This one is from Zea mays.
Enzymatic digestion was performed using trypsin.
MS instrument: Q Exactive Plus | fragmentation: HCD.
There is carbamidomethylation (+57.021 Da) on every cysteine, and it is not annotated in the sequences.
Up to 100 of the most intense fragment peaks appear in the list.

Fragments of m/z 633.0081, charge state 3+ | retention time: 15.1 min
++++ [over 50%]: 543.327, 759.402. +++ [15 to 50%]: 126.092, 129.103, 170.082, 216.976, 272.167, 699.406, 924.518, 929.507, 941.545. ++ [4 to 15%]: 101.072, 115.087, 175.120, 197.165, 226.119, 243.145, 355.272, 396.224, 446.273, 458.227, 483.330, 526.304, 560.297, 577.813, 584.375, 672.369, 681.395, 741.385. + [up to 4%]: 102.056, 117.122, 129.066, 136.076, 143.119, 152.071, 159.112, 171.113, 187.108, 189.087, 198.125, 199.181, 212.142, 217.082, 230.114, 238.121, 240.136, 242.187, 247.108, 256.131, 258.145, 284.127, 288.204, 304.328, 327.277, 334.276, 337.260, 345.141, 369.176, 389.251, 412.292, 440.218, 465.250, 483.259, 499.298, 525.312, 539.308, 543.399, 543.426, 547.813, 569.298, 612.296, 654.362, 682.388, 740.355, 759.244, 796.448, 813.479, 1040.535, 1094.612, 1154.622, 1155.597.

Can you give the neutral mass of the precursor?
Taking the proton mass 1.00728 off the m/z and then multiplying by 3 gives 1896.002 Da.

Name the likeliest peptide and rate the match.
{"KLIGATDPQK[Malonyl]SEPGTIR": "high"}

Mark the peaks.
101.072 [immonium Q], 102.056 [immonium E], 129.066 [internal-GA], 143.119 [internal-IG-CO], 171.113 [internal-IG], 175.120 [y1], 189.087 [internal-TD-CO], 198.125 [internal-PQ-CO], 217.082 [internal-TD], 226.119 [internal-PQ], 230.114 [internal-GAT], 238.121 [internal-PGT-H2O], 242.187 [b2], 256.131 [internal-PGT], 272.167 [y5(2+)], 284.127 [internal-EPG], 288.204 [y2], 327.277 [a3], 337.260 [b3-H2O], 345.141 [internal-GATD], 355.272 [b3], 389.251 [y3], 412.292 [b4], 440.218 [internal-PQK[Malonyl]], 446.273 [y4], 483.330 [b5], 525.312 [y5-H2O], 526.304 [y5-NH3], 543.327 [y5], 584.375 [b6], 654.362 [y6-H2O], 672.369 [y6], 681.395 [b7-H2O], 682.388 [b7-H2O M+1], 699.406 [b7], 741.385 [y7-H2O], 759.402 [y7], 924.518 [b9]